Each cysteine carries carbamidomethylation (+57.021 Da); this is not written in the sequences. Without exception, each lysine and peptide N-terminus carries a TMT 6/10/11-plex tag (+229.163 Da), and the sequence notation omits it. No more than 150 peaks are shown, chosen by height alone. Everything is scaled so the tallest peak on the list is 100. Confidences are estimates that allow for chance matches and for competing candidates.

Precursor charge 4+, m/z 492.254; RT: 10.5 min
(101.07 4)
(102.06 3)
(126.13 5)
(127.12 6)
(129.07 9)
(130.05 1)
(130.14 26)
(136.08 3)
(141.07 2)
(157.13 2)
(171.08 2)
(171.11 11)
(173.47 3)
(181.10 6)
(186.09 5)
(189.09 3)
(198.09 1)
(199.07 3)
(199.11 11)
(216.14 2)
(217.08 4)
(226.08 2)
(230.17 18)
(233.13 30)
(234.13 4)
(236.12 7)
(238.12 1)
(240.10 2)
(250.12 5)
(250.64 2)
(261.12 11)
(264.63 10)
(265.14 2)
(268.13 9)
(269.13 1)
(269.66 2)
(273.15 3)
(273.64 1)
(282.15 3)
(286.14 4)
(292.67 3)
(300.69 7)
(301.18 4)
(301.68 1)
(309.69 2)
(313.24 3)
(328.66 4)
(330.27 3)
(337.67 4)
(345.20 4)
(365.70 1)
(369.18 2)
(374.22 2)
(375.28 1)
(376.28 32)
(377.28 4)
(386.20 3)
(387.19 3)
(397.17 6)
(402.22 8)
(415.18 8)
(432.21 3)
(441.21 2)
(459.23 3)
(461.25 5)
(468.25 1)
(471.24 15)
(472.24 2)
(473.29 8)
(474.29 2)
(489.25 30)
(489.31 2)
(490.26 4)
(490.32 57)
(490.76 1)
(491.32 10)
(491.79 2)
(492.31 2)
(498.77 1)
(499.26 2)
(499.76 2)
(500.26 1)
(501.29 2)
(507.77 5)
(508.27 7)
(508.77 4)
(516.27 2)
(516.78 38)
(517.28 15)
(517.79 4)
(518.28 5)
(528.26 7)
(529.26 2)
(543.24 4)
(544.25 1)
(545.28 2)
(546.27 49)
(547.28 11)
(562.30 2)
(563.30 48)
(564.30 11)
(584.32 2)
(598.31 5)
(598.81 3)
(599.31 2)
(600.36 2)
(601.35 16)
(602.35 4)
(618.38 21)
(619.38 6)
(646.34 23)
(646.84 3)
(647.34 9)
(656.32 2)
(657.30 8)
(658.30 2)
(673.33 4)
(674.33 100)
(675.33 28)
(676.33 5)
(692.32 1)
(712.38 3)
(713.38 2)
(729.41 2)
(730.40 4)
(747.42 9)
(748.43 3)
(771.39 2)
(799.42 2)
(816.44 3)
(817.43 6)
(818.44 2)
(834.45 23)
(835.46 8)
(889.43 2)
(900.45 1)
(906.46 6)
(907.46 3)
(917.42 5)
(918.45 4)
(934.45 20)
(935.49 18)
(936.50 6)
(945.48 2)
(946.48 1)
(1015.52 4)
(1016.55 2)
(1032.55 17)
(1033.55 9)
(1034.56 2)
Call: DGSGQPYPTSEQNK (0.99)
Elemental formula: C78[13C]8H134N20[15N]2O30 | Monoisotopic mass: 1964.9845 Da | Intensity explained: 77% | Bonds covered: 13 of 13 | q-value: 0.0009 | Precursor neutral mass: 1964.987 Da
Ion assignments: b5 (674.33); y2 (490.32); b4 (546.27); y7^2 (516.78); y1 (376.28); int. PY-CO (233.13); b3 (489.25); b5+i (675.33); reporter (130.14); a5 (646.34); y5 (834.45); y3 (618.38); b7 (934.45); cleaved tag (230.17); y7 (1032.55); y3-NH3 (601.35); y7^2+i (517.28); b3-H2O (471.24); int. PT-CO (171.11); b4+i (547.28); int. PY (261.12); int. PT (199.11); y2+i (491.32); int. PTS-H2O (268.13); a5+i (647.34); y7+i (1033.55); y4 (747.42); y2-NH3 (473.29); b2 (402.22); y5+i (835.46); int. PTSE (415.18); y7-NH3^2 (508.27); b4-H2O (528.26); a7 (906.46); y5-NH3 (817.43); int. PT-H2O (181.10); reporter (127.12); y3+i (619.38); int. GQ (186.09); b7-NH3 (917.42); y8^2 (598.31); a3 (461.25); b5+2i (676.33); reporter (126.13); y7-H2O^2 (507.77); a4 (518.28); y1+i (377.28); y7-NH3^2+i (508.77); y3-NH3+i (602.35); b3+i (490.26); int. PTSEQ (543.24); y7-NH3 (1015.52); int. PY-CO+i (234.13); int. SE (217.08); y7^2+2i (517.79); immonium Q (101.07); y3-NH3^2 (301.18); int. PTS (286.14); b1 (345.20); int. SE-H2O (199.07); immonium Y (136.08); y4+i (748.43); y8^2+i (598.81); immonium E (102.06); y5-H2O (816.44); int. TS (189.09); a7+i (907.46); b3-H2O+i (472.24); y5-NH3+i (818.44); b6 (771.39); y2-NH3+i (474.29); b5-H2O (656.32); y4-H2O (729.41); y3^2 (309.69); b4-H2O+i (529.26); int. TS-H2O (171.08); y7+2i (1034.56); y8^2+2i (599.31); a2 (374.22); int. PTSEQ+i (544.25); int. PTS-H2O+i (269.13); y3-NH3^2+i (301.68); y6^2 (468.25); y4-NH3^2 (365.70)

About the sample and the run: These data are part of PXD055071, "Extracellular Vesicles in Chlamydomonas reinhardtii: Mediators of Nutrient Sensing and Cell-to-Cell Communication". Sample origin: Chlamydomonas reinhardtii. Recorded for this sample: material: extracellular vesicles from culture medium. The proteins had been digested by trypsin. Data were collected with HCD fragmentation on Orbitrap Fusion.